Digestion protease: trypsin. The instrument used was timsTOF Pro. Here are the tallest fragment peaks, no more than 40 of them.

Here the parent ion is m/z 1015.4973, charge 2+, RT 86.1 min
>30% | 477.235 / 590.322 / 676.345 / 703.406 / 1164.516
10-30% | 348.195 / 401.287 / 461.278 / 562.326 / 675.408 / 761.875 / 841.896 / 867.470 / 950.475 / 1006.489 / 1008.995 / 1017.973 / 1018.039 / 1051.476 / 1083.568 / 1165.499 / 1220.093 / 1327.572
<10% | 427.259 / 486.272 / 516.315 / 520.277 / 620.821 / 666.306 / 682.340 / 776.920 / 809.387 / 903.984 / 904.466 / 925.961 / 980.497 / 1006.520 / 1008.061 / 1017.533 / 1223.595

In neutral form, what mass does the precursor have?
In daltons, 2028.980, from (m/z − 1.00728) × 2.

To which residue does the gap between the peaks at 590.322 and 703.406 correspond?
Spacing 113.084 -> leucine or isoleucine (L/I), residue mass 113.084.

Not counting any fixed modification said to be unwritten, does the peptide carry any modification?
Yes. To be listed: carbamidomethylation on C12.

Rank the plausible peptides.
IAYLEIYNDQMC[Carbamidomethyl]DLLR, 0.99

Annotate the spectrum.
b5	590.32
b6	703.41
internal AYLE	477.24
y9	1164.52
y5	676.35
y10	1327.57
a6	675.41
precursor-18^2	1006.49
b4	461.28
a5	562.33
b3	348.20
y13^2	841.90
y3	401.29
y4	516.32
b10	1223.60
b8	980.50

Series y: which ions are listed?
y3, y4, y5, y9, y10 and y13.

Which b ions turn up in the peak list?
b3, b4, b5, b6, b8 and b10.